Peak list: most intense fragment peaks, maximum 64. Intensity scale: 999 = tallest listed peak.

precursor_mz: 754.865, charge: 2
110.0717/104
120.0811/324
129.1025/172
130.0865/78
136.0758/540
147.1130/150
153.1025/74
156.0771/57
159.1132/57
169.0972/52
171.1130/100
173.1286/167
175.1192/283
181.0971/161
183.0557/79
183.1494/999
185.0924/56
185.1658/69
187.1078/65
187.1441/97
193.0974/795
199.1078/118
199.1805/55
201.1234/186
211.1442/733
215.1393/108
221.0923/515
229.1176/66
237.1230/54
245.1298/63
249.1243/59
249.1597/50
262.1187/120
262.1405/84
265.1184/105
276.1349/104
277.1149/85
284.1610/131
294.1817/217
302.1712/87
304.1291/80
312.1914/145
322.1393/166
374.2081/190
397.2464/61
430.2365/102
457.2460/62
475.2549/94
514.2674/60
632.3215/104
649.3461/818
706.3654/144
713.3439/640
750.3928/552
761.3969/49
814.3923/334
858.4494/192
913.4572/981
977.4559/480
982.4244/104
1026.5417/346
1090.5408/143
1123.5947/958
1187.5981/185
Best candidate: GYTPLYTPFFM[Oxidation]R (99%)
Modified residues: oxidation on M11; Molecular formula: C73H101N15O18S; Share of listed intensity explained: 60%; Bonds covered: 7 of 11
Ions assigned:
immonium F: 120.0811
immonium Y: 136.0758
y1: 175.1192
a2: 193.0974
b2: 221.0923
int. TPL-H2O: 294.1817
b3-H2O: 304.1291
int. TPL: 312.1914
b3: 322.1393
int. PLY: 374.2081
int. YTPL: 475.2549
b5-H2O: 514.2674
y5-CH4SO: 649.3461
y5: 713.3439
y6-CH4SO: 750.3928
y6: 814.3923
y7-CH4SO: 913.4572
y7: 977.4559
y8-CH4SO: 1026.5417
y8: 1090.5408
y9-CH4SO: 1123.5947

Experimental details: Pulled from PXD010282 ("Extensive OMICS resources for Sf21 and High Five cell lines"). Species in the dataset: Spodoptera frugiperda and Trichoplusia ni. Sample conditions: strain: Sf21; material: cells; extract: tryptic peptides, high pH reversed-phase prefractionated; method: MaxQuant Andromeda peak list, HCD FTMS. Digestion enzyme: trypsin. The software merged each recognised isotope cluster into one peak at charge 1.